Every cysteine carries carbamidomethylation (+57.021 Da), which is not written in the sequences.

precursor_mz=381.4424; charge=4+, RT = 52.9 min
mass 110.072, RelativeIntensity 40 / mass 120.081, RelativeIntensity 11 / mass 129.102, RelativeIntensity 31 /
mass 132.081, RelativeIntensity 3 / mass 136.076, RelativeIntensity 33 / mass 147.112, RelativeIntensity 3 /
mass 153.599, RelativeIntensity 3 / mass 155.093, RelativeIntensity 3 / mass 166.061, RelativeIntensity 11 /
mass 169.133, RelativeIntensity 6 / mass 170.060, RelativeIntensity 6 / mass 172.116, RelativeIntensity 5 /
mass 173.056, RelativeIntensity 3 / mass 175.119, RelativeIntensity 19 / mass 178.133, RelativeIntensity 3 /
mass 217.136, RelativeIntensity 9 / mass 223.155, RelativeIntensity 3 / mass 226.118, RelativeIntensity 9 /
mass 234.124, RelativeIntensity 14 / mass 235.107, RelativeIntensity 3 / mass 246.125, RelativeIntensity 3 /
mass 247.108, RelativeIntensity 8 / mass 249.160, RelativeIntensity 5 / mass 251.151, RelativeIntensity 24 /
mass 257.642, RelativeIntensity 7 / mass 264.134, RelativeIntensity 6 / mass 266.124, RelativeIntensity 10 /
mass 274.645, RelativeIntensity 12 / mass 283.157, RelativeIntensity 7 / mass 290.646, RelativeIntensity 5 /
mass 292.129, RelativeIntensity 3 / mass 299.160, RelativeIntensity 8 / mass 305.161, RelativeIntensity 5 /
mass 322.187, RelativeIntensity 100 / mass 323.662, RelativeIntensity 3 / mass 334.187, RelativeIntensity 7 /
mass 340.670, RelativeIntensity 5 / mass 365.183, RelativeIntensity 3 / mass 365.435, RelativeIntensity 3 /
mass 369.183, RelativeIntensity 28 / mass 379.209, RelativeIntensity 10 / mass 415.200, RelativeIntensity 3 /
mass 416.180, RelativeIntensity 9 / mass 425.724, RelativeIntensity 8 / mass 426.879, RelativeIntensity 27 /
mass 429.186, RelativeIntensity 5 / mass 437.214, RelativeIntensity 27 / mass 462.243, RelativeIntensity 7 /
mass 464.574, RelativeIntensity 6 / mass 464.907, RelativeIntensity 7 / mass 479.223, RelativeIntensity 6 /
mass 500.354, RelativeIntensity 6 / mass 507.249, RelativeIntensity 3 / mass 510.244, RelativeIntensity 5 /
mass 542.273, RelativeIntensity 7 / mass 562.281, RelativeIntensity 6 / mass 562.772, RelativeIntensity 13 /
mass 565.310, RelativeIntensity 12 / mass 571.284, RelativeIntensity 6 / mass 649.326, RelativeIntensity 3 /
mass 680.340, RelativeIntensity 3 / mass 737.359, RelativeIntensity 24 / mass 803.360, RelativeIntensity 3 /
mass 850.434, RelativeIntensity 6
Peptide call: MLHQYIGDKDFR
Confidence in the match: secure, 99%
Mods: none
Calculated mass: 1521.7398 Da
Explained intensity: 74%
Bonds covered: 11 of 11
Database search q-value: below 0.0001
Peak annotations: 110.072 imm H, 120.081 imm F, 136.076 imm Y, 173.056 internal GD, 175.119 y1, 217.136 a2, 223.155 internal LH-CO, 251.151 internal LH, 264.134 internal QY-CO, 266.124 internal HQ, 274.645 y4-NH3++, 283.157 y4++, 292.129 internal QY, 305.161 y2-NH3, 322.187 y2, 340.670 y5++, 369.183 y6++, 379.209 internal LHQ, 416.180 internal GDKD, 425.724 y7++, 426.879 y10+++, 429.186 internal HQY, 437.214 y3, 464.574 y11+++, 464.907 y11+++ isotope, 507.249 y8++, 510.244 b4, 542.273 internal LHQY, 562.281 y9-H2O++, 562.772 y9-NH3++, 565.310 y4, 571.284 y9++, 680.340 y5, 737.359 y6, 850.434 y7

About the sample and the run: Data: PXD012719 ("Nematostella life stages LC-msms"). Sample organism: Nematostella vectensis. Peptides were produced with trypsin as the protease. The fragmentation method was HCD, and the measurements were made on Q Exactive.